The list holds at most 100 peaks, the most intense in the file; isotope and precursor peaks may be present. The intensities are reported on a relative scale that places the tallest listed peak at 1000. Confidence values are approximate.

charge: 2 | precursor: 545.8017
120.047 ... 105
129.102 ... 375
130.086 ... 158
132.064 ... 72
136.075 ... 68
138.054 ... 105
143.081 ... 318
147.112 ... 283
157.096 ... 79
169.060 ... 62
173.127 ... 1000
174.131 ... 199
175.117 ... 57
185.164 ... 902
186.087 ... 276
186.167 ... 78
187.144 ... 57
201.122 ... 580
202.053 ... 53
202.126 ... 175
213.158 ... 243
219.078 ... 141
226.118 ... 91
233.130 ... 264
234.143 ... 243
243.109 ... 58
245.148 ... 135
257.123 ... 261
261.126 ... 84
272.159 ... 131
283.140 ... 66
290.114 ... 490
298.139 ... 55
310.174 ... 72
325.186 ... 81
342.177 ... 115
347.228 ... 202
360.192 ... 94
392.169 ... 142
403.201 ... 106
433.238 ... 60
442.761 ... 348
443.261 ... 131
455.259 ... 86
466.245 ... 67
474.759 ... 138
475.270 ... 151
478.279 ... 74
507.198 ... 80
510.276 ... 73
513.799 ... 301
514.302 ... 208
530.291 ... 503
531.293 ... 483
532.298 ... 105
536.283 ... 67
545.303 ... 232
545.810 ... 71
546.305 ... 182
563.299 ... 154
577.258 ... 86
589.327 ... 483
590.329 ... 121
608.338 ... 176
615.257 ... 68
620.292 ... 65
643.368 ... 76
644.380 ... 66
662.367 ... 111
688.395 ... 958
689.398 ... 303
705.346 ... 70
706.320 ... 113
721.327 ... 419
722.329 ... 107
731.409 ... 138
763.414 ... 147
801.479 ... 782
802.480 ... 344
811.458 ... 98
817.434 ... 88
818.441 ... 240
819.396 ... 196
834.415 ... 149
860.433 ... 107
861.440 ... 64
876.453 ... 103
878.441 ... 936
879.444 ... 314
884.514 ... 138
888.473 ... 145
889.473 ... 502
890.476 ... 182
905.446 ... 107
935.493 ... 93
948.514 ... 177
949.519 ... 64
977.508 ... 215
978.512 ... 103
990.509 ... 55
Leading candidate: IVDTVTDTVK (0.99)
Chemical formula: C47H83N11O18
Intensity explained: 22%
Bonds covered: 7 of 9
Organism: Caenorhabditis elegans
Residues the ladder does not order: T6-D7, T8-V9
Fragment matches: 129.10 y1-H2O, 130.09 y1-NH3, 147.11 y1, 185.16 a2, 186.17 a2 M+1, 213.16 b2, 310.17 b3-H2O, 347.23 y3, 563.30 y5, 662.37 y6, 763.41 y7, 860.43 y8-H2O, 861.44 y8-H2O M+1, 878.44 y8, 879.44 y8 M+1, 977.51 y9, 978.51 y9 M+1

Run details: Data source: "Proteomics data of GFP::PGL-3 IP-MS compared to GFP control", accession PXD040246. organism=Caenorhabditis elegans. The proteins underwent trypsin digestion. Spectra were acquired by HCD fragmentation; the instrument was Orbitrap Exploris 480.